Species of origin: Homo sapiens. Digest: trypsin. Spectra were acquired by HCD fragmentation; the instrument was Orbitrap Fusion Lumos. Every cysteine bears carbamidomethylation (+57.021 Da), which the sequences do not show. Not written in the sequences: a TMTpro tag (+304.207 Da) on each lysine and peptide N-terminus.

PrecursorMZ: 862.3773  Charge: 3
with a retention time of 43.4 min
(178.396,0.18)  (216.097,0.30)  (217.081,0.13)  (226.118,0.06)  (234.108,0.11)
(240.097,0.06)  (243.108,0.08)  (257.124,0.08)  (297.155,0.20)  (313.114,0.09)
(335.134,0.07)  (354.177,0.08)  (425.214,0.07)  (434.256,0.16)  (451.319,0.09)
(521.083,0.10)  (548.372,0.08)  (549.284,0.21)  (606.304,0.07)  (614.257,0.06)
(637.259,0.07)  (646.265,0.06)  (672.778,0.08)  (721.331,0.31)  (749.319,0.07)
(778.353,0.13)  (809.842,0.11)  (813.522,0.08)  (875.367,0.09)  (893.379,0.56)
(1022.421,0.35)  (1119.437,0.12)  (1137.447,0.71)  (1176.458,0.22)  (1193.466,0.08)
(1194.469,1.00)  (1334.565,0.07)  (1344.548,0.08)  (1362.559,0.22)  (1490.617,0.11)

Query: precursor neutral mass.
The calculation (m/z − 1.00728) × 3 returns 2584.110 Da.

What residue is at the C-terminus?
S, serine.

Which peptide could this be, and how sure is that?
EDGDGDEDGPAQQLSGFNTNQS [99%]

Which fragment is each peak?
234.108 y(2); 434.256 b(1); 549.284 b(2); 606.304 b(3); 721.331 b(4); 778.353 b(5); 893.379 b(6); 1022.421 b(7); 1137.447 b(8); 1194.469 b(9); 1362.559 b(11); 1490.617 b(12); 216.097 y(2)-18; 217.081 y(2)-17; 749.319 y(7)-18; 875.367 b(6)-18; 1119.437 b(8)-18; 1176.458 b(9)-18; 1344.548 b(11)-18; 1334.565 a(11); 226.118 internal-GPA; 243.108 internal-NQ; 257.124 internal-QQ; 297.155 internal-PAQ; 354.177 internal-GPAQ; 425.214 internal-PAQQ

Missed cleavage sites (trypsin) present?
No missed cleavages.

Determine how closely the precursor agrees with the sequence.
The calculated m/z equals 862.3780; accordingly, the error equals -0.8 ppm.

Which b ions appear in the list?
b1, b2, b3, b4, b5, b6, b7, b8, b9, b11 and b12.